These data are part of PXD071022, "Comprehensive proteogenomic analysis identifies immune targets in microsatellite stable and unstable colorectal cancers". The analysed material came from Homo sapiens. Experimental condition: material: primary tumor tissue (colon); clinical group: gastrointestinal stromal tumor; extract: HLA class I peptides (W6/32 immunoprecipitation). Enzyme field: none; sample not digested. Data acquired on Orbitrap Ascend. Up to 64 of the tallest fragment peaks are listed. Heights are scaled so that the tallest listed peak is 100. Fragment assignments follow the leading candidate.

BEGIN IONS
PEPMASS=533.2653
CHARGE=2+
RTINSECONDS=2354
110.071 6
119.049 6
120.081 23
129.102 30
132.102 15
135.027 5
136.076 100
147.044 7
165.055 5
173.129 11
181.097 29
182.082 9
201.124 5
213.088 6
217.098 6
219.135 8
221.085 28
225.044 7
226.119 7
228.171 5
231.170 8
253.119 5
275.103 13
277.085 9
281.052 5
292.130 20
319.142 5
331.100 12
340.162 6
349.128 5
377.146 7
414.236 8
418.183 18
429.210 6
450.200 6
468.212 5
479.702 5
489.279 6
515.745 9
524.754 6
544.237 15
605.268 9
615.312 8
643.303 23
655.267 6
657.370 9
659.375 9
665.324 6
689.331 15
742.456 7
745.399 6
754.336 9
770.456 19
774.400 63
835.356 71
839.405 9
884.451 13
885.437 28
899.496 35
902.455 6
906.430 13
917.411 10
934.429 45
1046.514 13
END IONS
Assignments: 132.102 [y1+], 136.076 [imm Y], 231.170 [y2+], 275.103 [b2-NH3+], 292.130 [b2+], 414.236 [internal KADV], 418.183 [b7++], 429.210 [internal DNKA], 524.754 [parent-NH3++], 659.375 [y6+], 774.400 [y7+], 835.356 [b7+], 884.451 [y8-H2O+], 885.437 [y8-NH3+], 902.455 [y8+], 906.430 [a8+], 934.429 [b8+]
First choice: YQDNKADVI
ID confidence: confident
Elemental formula: C46H72N12O17
Calculated mass: 1064.5138 Da
Backbone bonds with an ion: 5 of 8